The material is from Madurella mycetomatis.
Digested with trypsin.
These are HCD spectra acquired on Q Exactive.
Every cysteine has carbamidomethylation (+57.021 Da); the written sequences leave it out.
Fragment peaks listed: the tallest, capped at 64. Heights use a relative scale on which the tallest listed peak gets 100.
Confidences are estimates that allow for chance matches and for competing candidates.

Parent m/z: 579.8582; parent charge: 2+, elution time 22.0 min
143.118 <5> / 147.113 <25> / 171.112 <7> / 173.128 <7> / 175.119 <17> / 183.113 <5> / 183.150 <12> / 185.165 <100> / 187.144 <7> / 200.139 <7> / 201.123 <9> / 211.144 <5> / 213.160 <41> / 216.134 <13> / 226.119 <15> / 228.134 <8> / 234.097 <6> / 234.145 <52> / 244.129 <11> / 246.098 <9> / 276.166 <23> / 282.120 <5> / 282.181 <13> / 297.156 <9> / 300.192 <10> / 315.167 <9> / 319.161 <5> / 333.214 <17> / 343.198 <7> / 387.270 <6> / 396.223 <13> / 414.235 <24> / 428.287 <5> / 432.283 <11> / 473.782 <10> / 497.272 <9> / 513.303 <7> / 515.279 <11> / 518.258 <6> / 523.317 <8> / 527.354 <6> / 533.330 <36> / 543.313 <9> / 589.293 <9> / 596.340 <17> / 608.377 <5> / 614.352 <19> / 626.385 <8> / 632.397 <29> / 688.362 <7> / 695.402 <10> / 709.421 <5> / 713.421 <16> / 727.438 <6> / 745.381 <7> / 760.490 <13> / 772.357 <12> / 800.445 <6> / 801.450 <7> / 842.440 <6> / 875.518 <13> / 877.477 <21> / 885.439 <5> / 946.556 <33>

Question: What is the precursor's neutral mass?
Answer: By the relation M = (m/z − 1.00728) × 2, M is 1157.702 Da.

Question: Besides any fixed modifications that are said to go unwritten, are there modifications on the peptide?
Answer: No, none to report.

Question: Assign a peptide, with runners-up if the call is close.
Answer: LVADKVTVVSK
Confidence: very high, 99%
Other contenders: n/a

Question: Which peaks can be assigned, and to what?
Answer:
m/z 143.118: VA-CO internal
m/z 147.113: y1
m/z 171.112: VA internal
m/z 173.128: VT-CO internal
m/z 183.113: VT-H2O internal
m/z 185.165: a2
m/z 201.123: VT internal
m/z 213.160: b2
m/z 216.134: y2-H2O
m/z 234.145: y2
m/z 244.129: DK internal
m/z 282.181: VTV-H2O internal
m/z 300.192: VTV internal
m/z 315.167: ADK internal
m/z 333.214: y3
m/z 343.198: DKV internal
m/z 414.235: VADK internal
m/z 428.287: KVTV internal
m/z 432.283: y4
m/z 473.782: y9^2
m/z 523.317: y10^2
m/z 533.330: y5
m/z 608.377: b6-H2O
m/z 626.385: b6
m/z 632.397: y6
m/z 709.421: b7-H2O
m/z 727.438: b7
m/z 760.490: y7
m/z 875.518: y8
m/z 946.556: y9

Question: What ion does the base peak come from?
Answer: m/z 185.165 is a2: the first 2 residues (LV), charge 1+, minus CO.

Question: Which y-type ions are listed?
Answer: y1, y2, y3, y4, y5, y6, y7, y8, y9 and y10.

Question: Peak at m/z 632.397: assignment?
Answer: m/z 632.397 is due to y6, that is, the last 6 residues (VTVVSK), charge 1+.

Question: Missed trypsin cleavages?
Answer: 1 in total, after K5.